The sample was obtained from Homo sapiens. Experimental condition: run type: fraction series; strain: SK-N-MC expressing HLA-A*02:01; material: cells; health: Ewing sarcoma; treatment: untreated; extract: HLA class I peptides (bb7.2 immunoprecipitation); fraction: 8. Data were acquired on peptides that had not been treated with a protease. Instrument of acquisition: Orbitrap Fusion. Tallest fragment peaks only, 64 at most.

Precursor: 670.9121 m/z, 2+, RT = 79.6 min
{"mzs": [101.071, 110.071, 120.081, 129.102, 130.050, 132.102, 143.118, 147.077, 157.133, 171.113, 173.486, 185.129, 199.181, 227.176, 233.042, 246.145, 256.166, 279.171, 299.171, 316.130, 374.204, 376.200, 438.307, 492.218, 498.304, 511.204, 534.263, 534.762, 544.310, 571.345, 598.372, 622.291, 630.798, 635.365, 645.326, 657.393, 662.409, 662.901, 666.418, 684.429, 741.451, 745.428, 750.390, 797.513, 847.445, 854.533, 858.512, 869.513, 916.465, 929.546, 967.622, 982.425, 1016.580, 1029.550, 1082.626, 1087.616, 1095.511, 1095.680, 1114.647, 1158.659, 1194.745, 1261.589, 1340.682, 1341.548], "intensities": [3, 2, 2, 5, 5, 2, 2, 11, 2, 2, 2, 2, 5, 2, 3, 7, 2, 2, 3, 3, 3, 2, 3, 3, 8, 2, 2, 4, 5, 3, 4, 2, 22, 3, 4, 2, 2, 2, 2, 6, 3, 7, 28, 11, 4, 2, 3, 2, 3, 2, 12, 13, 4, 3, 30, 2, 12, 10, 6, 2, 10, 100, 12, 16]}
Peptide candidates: {"LLSEKILGLQVQ": 0.99}
PTMs: none
Precursor mass error: +1.6 ppm
Matched intensity: 25%
Bonds covered: 8 of 11
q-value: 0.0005
Species: Homo sapiens
Precursor neutral mass: 1339.810 Da
Matched peaks: 101.07 is imm Q, 130.05 is y1-NH3, 147.08 is y1, 199.18 is a2, 227.18 is b2, 246.15 is y2, 299.17 is int GLQ, 374.20 is y3, 544.31 is y5, 571.35 is b5, 657.39 is y6, 666.42 is b6-H2O, 684.43 is b6, 797.51 is b7, 854.53 is b8, 967.62 is b9, 1095.68 is b10, 1114.65 is y10, 1194.75 is b11